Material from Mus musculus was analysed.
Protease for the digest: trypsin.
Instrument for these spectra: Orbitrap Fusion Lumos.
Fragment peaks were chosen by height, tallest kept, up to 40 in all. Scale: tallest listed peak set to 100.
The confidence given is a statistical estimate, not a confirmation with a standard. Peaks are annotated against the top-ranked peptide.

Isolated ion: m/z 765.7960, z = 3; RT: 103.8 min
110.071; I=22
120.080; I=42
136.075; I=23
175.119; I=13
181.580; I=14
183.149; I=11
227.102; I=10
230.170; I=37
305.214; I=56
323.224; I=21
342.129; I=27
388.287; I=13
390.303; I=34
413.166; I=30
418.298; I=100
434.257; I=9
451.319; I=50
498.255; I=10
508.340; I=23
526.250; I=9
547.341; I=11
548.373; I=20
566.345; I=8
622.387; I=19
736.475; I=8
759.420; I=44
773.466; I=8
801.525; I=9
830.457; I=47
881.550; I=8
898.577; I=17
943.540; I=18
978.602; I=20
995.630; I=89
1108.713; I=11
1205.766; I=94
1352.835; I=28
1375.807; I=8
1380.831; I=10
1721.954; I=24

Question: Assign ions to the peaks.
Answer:
- y(1), 451.319
- y(2), 548.373
- y(4), 801.525
- y(5), 898.577
- y(6), 995.630
- y(7), 1108.713
- y(8), 1205.766
- y(9), 1352.835
- b(1), 418.298
- b(4), 759.420
- b(5), 830.457
- b(6), 943.540
- y(5)-NH3, 881.550
- y(6)-NH3, 978.602
- a(1), 390.303
- int PE, 227.102
- int PED, 342.129
- int PEDA, 413.166
- int PEDAI, 526.250
- imm. F, 120.080
- intact tag, 305.214

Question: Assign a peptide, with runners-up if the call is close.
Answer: (+304.21)-LPEDAIFPLPPPRPK(+304.21) [firm]

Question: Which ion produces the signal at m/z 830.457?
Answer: The ion b(5) accounts for m/z 830.457: the first 5 residues (LPEDA), charge 1+.

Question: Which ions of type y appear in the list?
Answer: y1, y2, y4, y5, y6, y7, y8 and y9.